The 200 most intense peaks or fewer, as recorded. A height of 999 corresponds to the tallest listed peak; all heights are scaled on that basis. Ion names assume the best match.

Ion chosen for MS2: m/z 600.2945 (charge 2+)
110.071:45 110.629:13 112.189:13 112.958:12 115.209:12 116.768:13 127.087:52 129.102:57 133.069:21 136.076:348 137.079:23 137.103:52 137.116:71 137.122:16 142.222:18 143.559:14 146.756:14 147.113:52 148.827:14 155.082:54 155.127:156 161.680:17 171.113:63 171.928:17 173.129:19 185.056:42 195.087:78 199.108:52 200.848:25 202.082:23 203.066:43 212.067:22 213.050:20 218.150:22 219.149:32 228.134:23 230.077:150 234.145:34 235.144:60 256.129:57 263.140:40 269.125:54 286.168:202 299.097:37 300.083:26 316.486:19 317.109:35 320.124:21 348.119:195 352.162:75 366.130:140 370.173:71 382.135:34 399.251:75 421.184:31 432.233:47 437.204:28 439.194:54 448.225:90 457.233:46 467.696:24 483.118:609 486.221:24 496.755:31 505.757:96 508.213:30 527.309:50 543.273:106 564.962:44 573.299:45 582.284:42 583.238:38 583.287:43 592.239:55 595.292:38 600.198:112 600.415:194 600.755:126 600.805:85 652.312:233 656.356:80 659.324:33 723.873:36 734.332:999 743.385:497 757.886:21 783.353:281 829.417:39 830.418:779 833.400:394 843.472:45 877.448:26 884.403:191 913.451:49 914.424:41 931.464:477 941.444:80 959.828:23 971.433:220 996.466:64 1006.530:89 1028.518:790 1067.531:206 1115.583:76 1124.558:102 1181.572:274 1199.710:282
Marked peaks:
y1 +K[Label:13C(6)15N(2)] 155.127
y2 +M 286.168
y3 +I 399.251
y4 +Q 527.309
y5 +E 656.356
y6 +S 743.385
y7 +S 830.418
y8 +T 931.464
y9 +P 1028.518
y10++ +G 543.273
b4 269.125
b5 +T 370.173
b10 914.424
y1-H2O 137.116
y8-H2O 913.451
y8-H2O++ 457.233
y9-H2O++ 505.757
y10-H2O 1067.531
y11-H2O 1124.558
b5-H2O 352.162
b6-H2O 439.194
internal-GPT 256.129
Call: GGGPTSSEQIMK[Label:13C(6)15N(2)] (99%)
Mods: a heavy SILAC label on K12; Calculated mass: 1198.5743 Da; Bond coverage: 10 of 11; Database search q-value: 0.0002; Precursor neutral mass: 1198.574 Da

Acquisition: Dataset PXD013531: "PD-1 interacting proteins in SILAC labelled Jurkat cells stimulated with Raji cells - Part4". The specimen is from Homo sapiens. Sample details: strain: Jurkat T cells with heavy-labelled Raji B cells; material: PD-1-OST affinity-purified complexes from cell lysate; extract: Strep-Tactin affinity purification. The protease here was trypsin. Spectra were acquired on Orbitrap Fusion Lumos. Fragments with a clear isotope pattern were recalculated as singly charged ions.